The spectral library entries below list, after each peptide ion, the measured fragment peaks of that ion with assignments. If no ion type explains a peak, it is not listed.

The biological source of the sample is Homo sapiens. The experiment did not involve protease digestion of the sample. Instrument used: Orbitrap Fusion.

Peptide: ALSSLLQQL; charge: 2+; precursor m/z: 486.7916
84.044: 130 Imm-Q-17
86.097: 999 Imm-L/I
101.071: 127 Imm-Q
132.102: 243 y1
157.134: 583 a2
185.129: 311 b2
242.151: 188 y2-18
243.135: 163 y2-17
260.161: 136 y2
270.146: 195 internal-LSS-18
288.157: 159 internal-LSS
341.184: 69 b4-18
370.208: 91 y3-18
388.219: 169 y3
454.268: 170 b5-18
472.277: 150 b5
501.308: 94 y4
567.351: 132 b6-18
585.363: 166 b6
713.423: 182 b7
788.454: 225 y7
841.478: 238 b8
How sure: 99%

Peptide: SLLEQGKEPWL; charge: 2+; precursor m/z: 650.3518
132.101: 19 y1
159.092: 22 Imm-W
173.128: 109 a2
201.123: 84 b2
314.207: 20 b3
318.182: 29 y2
415.234: 80 y3
443.252: 18 b4
550.295: 19 y9^2+
584.807: 38 b10^2+
641.348: 24 precursor-18^2+
729.391: 44 y6
857.455: 35 y7
867.455: 24 b8-18
885.465: 73 b8
982.518: 26 b9
986.496: 34 y8
1299.696: 999 precursor
How sure: 99%